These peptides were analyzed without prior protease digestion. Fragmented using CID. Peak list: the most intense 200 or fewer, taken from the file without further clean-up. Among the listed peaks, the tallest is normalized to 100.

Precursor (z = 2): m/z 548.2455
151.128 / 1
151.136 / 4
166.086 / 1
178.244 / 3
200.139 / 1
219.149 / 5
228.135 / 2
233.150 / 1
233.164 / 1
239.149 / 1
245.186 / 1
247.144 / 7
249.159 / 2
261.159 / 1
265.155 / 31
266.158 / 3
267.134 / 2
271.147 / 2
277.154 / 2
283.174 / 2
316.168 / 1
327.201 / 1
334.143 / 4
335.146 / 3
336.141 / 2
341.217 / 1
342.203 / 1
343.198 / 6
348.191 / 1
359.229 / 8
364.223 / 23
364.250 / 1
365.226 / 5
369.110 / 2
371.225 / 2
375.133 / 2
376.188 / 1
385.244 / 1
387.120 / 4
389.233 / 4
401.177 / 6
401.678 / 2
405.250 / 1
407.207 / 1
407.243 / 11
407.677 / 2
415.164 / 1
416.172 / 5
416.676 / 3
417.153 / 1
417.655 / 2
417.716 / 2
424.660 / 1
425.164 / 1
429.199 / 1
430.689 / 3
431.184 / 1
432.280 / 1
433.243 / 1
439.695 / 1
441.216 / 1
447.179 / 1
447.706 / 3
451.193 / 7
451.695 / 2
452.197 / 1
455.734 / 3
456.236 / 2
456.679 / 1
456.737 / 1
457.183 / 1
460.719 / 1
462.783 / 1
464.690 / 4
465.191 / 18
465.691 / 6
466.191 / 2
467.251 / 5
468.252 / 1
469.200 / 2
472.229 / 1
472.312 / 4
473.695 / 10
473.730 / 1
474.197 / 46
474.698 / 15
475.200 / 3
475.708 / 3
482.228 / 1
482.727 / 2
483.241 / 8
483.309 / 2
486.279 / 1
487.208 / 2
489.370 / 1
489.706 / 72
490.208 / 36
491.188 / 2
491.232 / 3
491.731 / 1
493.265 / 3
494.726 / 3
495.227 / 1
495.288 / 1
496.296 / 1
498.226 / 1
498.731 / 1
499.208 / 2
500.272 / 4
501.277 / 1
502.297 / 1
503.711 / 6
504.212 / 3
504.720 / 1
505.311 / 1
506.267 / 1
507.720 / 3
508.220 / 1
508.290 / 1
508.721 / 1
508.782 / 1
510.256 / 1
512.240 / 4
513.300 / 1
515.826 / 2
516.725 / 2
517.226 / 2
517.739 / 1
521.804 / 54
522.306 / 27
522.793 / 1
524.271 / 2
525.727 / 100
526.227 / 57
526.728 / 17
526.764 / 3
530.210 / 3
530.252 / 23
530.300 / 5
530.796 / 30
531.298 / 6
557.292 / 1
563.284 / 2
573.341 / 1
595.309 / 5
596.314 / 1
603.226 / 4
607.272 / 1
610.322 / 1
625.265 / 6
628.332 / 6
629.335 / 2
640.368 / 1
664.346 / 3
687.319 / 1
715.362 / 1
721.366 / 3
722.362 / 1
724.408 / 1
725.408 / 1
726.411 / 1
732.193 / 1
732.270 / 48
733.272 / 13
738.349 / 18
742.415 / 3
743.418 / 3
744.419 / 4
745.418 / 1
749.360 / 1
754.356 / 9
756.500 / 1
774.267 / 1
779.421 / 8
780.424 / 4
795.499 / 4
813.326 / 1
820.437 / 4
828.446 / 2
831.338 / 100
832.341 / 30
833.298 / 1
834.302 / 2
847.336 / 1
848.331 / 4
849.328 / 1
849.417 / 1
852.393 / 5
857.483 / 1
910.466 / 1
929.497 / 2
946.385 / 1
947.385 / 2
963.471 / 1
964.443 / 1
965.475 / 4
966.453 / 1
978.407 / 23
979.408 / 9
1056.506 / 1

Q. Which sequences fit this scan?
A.
* MQDPMEVFV, probability 0.99

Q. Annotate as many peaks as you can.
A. b7 (831.338), b6 (732.270), y2 (265.155), b7 13C (832.341), y3 (364.223), b8 (978.407), b6 13C (733.272), b8 13C (979.408), y2-H2O (247.144), y3 13C (365.226), b5 (603.226), y4 (493.265), y6 (721.366), y2 13C (266.158), b3 (375.133), b7-H2O (813.326), internal-EVF (376.188), y8 (964.443)

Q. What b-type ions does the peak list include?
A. b3, b5, b6, b7 and b8.

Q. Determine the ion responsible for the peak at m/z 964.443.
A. At m/z 964.443: y8, corresponding to the last 8 residues (QDPMEVFV), charge 1+.

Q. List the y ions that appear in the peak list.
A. y2, y3, y4, y6 and y8.